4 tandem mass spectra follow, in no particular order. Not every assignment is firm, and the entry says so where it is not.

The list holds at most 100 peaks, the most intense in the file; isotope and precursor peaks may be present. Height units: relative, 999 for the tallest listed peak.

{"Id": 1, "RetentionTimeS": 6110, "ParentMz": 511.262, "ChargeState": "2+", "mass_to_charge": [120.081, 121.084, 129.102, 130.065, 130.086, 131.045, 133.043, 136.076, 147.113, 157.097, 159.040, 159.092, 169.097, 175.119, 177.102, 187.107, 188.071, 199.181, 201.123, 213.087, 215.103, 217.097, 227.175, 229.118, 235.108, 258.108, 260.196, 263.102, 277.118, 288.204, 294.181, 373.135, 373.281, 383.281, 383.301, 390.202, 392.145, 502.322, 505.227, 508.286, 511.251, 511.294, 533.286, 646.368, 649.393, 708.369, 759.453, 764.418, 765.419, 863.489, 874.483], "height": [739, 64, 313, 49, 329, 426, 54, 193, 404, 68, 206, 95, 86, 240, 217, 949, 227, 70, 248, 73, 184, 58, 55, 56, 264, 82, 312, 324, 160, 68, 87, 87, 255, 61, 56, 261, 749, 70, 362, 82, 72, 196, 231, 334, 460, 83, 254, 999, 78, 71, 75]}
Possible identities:
* [Carbamyl]-DVDFELIK (prob. 0.90)
Formula: C46H72N10O16
Monoisotopic mass: 1020.5128 Da
Bond coverage: 7 of 7
Protein's organism: Homo sapiens
Order not fixed by the main ion series: none
Peak assignments: Imm-F 120.081, Imm-F isotope 121.084, y1-H2O 129.102, y1-NH3 130.086, a1 131.045, y1 147.113, b1 159.040, b2 258.108, y2 260.196, b3 373.135, y3 373.281, int. FEL 390.202, int. DFE 392.145, y4 502.322, int. DFEL 505.227, y5 649.393, y6 764.418, y6 isotope 765.419, y7 863.489

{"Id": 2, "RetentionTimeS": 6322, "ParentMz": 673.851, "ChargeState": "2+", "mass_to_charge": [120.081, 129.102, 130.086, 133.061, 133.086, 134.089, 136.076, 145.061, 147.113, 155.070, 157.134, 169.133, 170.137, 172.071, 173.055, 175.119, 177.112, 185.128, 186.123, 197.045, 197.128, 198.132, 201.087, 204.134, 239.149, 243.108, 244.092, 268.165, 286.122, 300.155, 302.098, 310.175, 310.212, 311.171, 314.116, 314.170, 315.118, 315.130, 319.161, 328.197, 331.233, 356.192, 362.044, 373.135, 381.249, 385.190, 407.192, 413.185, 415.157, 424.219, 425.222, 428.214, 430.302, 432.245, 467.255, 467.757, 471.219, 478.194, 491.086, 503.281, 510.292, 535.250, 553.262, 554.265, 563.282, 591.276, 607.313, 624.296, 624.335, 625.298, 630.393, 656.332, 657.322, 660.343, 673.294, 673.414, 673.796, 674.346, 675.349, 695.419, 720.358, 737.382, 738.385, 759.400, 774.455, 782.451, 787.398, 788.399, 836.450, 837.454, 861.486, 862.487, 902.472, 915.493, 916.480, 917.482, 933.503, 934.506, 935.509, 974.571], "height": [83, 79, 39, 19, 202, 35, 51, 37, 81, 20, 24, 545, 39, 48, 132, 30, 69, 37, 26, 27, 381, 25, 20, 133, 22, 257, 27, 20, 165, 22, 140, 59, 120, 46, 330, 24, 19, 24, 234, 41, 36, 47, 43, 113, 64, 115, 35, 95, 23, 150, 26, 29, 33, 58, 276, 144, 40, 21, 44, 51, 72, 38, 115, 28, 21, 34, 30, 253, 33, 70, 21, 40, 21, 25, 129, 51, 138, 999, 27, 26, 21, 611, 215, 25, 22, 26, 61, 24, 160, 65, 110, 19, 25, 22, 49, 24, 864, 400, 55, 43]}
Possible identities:
* [Carbamyl]-EEAISNMVVALK (prob. 0.40)
Peak assignments: y1-H2O 129.102, y1-NH3 130.086, a1 145.061, y1 147.113, b1 173.055, b2 302.098, y3 331.233, b3 373.135, y4 430.302, y7 774.455, y8 861.486, y8 isotope 862.487, y9 974.571

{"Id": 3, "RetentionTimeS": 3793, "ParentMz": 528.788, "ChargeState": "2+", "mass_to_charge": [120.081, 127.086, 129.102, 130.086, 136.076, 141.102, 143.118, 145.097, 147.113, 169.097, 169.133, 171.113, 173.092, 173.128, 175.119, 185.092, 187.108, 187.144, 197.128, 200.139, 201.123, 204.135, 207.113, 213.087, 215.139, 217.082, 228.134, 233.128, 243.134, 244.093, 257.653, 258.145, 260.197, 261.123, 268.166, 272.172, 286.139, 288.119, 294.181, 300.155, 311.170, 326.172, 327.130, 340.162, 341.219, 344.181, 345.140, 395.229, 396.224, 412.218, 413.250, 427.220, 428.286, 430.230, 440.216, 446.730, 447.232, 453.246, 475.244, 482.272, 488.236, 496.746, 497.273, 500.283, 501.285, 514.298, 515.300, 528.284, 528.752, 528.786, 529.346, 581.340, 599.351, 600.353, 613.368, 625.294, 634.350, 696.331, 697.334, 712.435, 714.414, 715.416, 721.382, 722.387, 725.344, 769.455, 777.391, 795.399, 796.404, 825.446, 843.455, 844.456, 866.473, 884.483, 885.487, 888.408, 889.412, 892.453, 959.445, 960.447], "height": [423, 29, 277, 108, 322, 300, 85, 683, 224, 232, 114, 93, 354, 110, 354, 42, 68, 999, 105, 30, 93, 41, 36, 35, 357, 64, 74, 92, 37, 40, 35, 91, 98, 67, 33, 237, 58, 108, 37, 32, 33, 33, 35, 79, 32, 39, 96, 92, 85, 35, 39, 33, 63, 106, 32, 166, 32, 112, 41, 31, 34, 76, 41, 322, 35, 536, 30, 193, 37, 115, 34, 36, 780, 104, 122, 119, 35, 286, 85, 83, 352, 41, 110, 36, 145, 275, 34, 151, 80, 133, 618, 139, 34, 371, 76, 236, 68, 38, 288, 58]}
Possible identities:
* TADGIVSH[Oxidation]LK (prob. 0.90)
Formula: C45H77N13O16
Monoisotopic mass: 1055.5611 Da
Bond coverage: 8 of 9
Protein's organism: Homo sapiens
Order not fixed by the main ion series: T1-A2
Peak assignments: y1-H2O 129.102, y1-NH3 130.086, a2 145.097, y1 147.113, b2 173.092, int. ADG 244.093, y2 260.197, int. DGI 286.139, b3 288.119, b4-H2O 327.130, int. VSH[Oxidation] 340.162, b4 345.140, y3-NH3 396.224, y3 413.250, b5-H2O 440.216, b9-H2O++ 446.730, b9-H2O++ isotope 447.232, int. IVSH[Oxidation] 453.246, y4-H2O 482.272, y4 500.283, y4 isotope 501.285, p++ 528.786, y5-H2O 581.340, y5 599.351, y5 isotope 600.353, y6 712.435, y7 769.455, y8-H2O 866.473, y8 884.483, y8 isotope 885.487, b9-H2O 892.453

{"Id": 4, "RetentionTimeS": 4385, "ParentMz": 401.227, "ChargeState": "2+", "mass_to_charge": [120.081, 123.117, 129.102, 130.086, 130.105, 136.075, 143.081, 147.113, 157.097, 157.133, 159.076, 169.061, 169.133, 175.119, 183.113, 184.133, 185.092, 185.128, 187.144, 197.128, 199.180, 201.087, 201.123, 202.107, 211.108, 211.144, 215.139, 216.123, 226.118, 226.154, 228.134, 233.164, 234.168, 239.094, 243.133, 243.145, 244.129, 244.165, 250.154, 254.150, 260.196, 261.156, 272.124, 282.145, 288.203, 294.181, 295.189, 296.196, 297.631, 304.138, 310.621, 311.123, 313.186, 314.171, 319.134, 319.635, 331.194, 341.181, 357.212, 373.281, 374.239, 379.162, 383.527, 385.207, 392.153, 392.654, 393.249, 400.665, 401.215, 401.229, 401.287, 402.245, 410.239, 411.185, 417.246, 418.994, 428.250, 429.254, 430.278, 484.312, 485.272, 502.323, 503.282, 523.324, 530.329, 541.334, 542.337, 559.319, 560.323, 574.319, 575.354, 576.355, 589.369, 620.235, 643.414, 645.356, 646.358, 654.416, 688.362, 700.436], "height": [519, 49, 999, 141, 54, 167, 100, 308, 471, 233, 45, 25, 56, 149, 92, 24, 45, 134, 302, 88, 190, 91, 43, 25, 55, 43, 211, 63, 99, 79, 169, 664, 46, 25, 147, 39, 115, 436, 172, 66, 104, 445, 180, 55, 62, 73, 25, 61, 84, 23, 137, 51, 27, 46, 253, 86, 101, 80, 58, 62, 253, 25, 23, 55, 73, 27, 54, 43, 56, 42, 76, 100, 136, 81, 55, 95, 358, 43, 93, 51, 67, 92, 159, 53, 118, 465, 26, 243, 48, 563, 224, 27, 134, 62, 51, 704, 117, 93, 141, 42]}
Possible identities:
* [Carbamyl]-LAAELNK (prob. 0.85)
Formula: C34H60N10O12
Monoisotopic mass: 800.4392 Da
Bond coverage: 6 of 6
Order not fixed by the main ion series: none
Peak assignments: a1 129.102, y1-NH3 130.086, a1 isotope 130.105, y1 147.113, b1 157.097, b2 228.134, y2-H2O 243.145, y2-NH3 244.129, y2 261.156, int. AAE 272.124, int. AEL 314.171, y3-NH3 357.212, y3 374.239, int. AAEL 385.207, p++ 401.229, y4-H2O 485.272, y4 503.282, y5 574.319, y6 645.356, y6 isotope 646.358

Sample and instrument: Taxon: Homo sapiens. Conditions of this sample: strain: LX-2; material: hepatic stellate cells (live-cell labeling); comparison: 10 µM DP-PT probe versus no-probe control. The proteins had been digested by trypsin. The fragmentation method was HCD, and the measurements were made on Q Exactive.